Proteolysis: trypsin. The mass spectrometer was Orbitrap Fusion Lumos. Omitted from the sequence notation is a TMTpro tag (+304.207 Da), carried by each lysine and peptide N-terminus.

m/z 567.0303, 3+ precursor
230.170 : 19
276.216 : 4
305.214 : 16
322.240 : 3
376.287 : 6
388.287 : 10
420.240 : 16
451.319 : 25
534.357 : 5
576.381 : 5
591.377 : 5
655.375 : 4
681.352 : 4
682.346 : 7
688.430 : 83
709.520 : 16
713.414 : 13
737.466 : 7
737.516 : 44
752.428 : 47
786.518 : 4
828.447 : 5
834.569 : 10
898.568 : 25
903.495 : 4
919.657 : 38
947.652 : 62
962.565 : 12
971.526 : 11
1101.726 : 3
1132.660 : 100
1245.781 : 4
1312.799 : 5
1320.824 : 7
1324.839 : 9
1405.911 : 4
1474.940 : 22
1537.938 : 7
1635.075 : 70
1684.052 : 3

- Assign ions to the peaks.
  451.319	y(1)+
655.375	y(3)+
752.428	y(4)+
962.565	y(6)+
737.516	b(1)+
834.569	b(2)+
947.652	b(3)+
1101.726	b(5)+
534.357	y(2)-CH4SO+
591.377	y(3)-CH4SO+
688.430	y(4)-CH4SO+
898.568	y(6)-CH4SO+
709.520	a(1)+
919.657	a(3)+
305.214	cleaved tag

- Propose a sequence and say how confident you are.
  KPIPGM(ox)K
Reliability: very high

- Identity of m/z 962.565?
  Assignment for m/z 962.565: y(6)+, i.e. the last 6 residues (PIPGMK), charge 1+.